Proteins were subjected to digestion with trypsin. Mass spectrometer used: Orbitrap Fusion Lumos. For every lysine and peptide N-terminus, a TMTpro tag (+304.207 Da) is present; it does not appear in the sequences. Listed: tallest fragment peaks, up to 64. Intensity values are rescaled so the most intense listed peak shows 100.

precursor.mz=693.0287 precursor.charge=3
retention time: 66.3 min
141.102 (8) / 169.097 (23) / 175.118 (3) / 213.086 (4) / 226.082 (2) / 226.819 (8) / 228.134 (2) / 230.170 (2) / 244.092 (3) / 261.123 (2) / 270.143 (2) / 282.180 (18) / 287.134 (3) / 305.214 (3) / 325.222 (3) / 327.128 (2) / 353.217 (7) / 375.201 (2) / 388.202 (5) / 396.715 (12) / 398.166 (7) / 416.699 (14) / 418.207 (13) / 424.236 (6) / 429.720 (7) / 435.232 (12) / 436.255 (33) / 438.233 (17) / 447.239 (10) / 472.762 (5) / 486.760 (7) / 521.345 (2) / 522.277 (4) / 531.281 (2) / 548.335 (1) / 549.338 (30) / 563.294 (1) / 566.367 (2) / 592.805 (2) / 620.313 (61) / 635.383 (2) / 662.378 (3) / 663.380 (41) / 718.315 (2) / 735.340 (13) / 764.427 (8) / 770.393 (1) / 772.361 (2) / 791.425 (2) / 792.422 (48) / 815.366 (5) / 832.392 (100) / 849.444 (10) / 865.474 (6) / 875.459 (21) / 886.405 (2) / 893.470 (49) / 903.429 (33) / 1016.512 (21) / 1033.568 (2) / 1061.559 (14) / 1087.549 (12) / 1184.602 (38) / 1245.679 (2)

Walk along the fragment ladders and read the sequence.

The 3+ precursor at m/z 693.0287 corresponds to a neutral mass of 2076.064 Da.

y ions read from the C-terminal end; the starting point is water plus a proton (19.018):
y1 175.118: +156.100 = R
y3 435.232: +260.114 = a gap that may be L/I + M(+15.99), or P + Y (this step gives no order)
y4 563.294: +128.062 = Q
y5 620.313: +57.019 = G
y6 735.340: +115.027 = D
y7 832.392: +97.052 = P
y8 903.429: +71.037 = A
y9 1016.512: +113.083 = L/I
y10 1087.549: +71.037 = A
y11 1184.602: +97.053 = P
Gap from the last y ion to MH+: 892.47 = a gap (residues unknown)

b ions, from the N-terminus, starting at a proton (1.007):
b1 436.255: +435.248 = M with the terminal +304.21
b2 549.338: +113.083 = L/I
b3 663.380: +114.042 = N
b4 792.422: +129.042 = E
b5 893.470: +101.048 = T
b7 1061.559: +168.089 = a gap that may be A + P (this step gives no order)
b9 1245.679: +184.120 = a gap that may be A + L/I (this step gives no order)

So far the sequence reads MLNETPALAPDGQ<gap 260.114>R, with masses in place of the unread parts. Each L may be isoleucine.

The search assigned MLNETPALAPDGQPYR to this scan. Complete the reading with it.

PY accounts for the 260.114 gap (calc. 260.116).
The peptide's calculated mass is 2076.063 Da.

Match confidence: 99%
Peaks accounted for:
| m/z | ion |
|---|---|
| 141.102 | int. PA-CO |
| 169.097 | int. PA |
| 175.118 | y1 |
| 213.086 | int. PD |
| 226.082 | int. NE-H2O |
| 228.134 | int. LN |
| 244.092 | int. NE |
| 261.123 | int. PY |
| 270.143 | int. TPA |
| 282.180 | int. PAL |
| 305.214 | cleaved tag |
| 353.217 | int. PALA |
| 398.166 | int. PDGQ |
| 416.699 | y7²⁺ |
| 418.207 | y3-NH3 |
| 435.232 | y3 |
| 436.255 | b1 |
| 521.345 | a2 |
| 549.338 | b2 |
| 563.294 | y4 |
| 592.805 | y11²⁺ |
| 620.313 | y5 |
| 635.383 | a3 |
| 663.380 | b3 |
| 718.315 | y6-NH3 |
| 735.340 | y6 |
| 764.427 | a4 |
| 792.422 | b4 |
| 815.366 | y7-NH3 |
| 832.392 | y7 |
| 865.474 | a5 |
| 875.459 | b5-H2O |
| 886.405 | y8-NH3 |
| 893.470 | b5 |
| 903.429 | y8 |
| 1016.512 | y9 |
| 1033.568 | a7 |
| 1061.559 | b7 |
| 1087.549 | y10 |
| 1184.602 | y11 |
| 1245.679 | b9 |